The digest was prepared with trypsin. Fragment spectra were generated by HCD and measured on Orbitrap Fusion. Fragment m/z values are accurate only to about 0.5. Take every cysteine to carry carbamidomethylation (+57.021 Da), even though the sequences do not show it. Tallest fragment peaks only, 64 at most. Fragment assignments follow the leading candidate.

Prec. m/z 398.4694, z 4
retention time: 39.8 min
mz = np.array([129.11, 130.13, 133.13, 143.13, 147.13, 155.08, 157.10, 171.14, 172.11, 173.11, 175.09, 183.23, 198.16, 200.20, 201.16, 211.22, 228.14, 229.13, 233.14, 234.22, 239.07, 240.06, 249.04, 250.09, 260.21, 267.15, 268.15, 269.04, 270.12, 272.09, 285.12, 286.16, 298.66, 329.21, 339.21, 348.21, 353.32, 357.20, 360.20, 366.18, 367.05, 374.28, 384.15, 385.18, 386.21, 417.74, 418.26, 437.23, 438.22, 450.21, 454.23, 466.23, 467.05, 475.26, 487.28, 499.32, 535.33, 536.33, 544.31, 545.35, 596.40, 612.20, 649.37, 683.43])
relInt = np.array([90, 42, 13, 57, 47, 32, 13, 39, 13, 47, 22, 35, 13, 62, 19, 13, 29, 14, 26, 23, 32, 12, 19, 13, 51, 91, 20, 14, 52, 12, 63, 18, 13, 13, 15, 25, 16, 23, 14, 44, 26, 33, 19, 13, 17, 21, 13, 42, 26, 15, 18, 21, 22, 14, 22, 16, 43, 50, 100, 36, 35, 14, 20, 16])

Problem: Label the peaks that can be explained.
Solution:
147.13  y1 +K
260.21  y2 +I
374.28  y3 +N
487.28  y4 +L
544.31  y5 +G
267.15  b2 +HE
366.18  b3 +V
437.23  b4 +A
360.20  b7^2 +KPG
417.74  b8^2 +D
129.11  y1-18
357.20  y3-17
348.21  b3-18
239.07  a2
545.35  y5+i

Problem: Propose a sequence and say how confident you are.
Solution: HEVAKPGDNVGLNIK
Reliability: 0.99

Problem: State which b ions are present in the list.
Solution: b2, b3, b4, b7 and b8.

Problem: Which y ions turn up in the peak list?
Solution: y1, y2, y3, y4 and y5.